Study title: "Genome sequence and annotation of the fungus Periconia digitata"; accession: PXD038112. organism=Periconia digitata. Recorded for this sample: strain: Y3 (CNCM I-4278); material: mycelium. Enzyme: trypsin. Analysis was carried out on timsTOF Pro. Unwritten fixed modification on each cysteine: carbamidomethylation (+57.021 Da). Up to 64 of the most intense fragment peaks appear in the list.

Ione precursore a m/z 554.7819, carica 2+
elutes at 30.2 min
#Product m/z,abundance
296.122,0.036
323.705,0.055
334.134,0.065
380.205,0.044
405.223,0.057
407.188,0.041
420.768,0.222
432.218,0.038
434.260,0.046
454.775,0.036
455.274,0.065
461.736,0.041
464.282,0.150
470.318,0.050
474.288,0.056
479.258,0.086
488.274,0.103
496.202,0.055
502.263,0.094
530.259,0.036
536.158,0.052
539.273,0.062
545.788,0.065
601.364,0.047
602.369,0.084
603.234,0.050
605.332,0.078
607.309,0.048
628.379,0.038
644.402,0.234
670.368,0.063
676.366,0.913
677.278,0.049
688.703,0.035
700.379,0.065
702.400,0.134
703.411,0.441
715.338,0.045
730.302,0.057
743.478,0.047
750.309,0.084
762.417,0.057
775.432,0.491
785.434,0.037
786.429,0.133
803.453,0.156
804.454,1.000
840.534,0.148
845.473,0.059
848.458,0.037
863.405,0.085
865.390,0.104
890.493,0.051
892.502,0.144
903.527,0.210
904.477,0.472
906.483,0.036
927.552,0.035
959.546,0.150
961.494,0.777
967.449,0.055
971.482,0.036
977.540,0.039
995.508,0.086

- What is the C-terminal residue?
  The residue is lysine (K).

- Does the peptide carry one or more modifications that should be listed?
  No modification to report.

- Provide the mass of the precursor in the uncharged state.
  1107.549 Da [(m/z − 1.00728) × 2].

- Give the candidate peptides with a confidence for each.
  FGEVAMDIVK
Reliability: 0.99

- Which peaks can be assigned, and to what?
  676.366	y6
961.494	y9
775.432	y7
904.477	y8
863.405	b8
750.309	b7
605.332	y5
545.788	precursor-H2O(2+)
334.134	b3
474.288	y4

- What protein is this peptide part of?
  Phospholipid/glycerol acyltransferase domain-containing protein (PDIGIT_LOCUS3651, A0A9W4U6C2), residues 544 to 553.